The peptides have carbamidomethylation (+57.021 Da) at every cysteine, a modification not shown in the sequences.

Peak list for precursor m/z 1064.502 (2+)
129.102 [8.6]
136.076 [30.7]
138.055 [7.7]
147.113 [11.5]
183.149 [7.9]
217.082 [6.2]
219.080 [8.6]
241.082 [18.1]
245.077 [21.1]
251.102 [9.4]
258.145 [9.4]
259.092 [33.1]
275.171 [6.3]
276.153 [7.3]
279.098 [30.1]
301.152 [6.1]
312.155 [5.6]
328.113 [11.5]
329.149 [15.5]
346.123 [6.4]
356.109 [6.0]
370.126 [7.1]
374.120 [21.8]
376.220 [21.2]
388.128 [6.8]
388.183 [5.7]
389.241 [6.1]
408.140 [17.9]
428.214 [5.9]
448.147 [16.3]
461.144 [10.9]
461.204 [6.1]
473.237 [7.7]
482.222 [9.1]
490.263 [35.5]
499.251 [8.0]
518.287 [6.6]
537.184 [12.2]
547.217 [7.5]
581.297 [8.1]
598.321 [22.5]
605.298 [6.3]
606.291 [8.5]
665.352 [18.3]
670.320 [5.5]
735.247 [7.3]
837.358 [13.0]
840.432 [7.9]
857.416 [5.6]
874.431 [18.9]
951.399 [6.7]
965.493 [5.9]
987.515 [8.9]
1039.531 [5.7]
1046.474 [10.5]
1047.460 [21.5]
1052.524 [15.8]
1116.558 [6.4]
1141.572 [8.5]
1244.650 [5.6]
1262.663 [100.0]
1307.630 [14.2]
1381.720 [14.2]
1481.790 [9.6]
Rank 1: YDEEESIPISSNVFEIEK
Certainty: 99%
Molecular formula: C94H142N20O36; Theoretical neutral mass: 2126.9896 Da; Cleavages seen: 11 of 17; Measured neutral mass: 2126.989 Da
Marked peaks: y1 +K = 147.113, y2 +E = 276.153, y3 +I = 389.241, y4 +E = 518.287, y5 +F = 665.352, y8 +SNV = 965.493, y9 +S = 1052.524, y11 +PI = 1262.663, b2 +YD = 279.098, b3 +E = 408.140, b4 +E = 537.184, y1-H2O = 129.102, y2-H2O = 258.145, y11-H2O = 1244.650, b6-H2O = 735.247, a2 = 251.102, internal SNV = 301.152, internal EES-H2O = 328.113, internal EES = 346.123, internal DEE-H2O = 356.109, internal DEE = 374.120, internal SSNV = 388.183, internal PISSN = 499.251, internal PISSNV = 598.321, imm Y = 136.076

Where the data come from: The study's record names Spodoptera frugiperda and Trichoplusia ni. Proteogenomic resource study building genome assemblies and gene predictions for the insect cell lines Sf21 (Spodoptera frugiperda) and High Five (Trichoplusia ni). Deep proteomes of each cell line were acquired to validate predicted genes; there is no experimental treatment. Recorded for this sample: strain: Sf21; material: cells; extract: tryptic peptides, high pH reversed-phase prefractionated; method: MaxQuant Andromeda peak list, HCD FTMS. The protease here was trypsin. These are deconvoluted peaks, so an ion of higher charge, the precursor included, can appear at its 1+ m/z.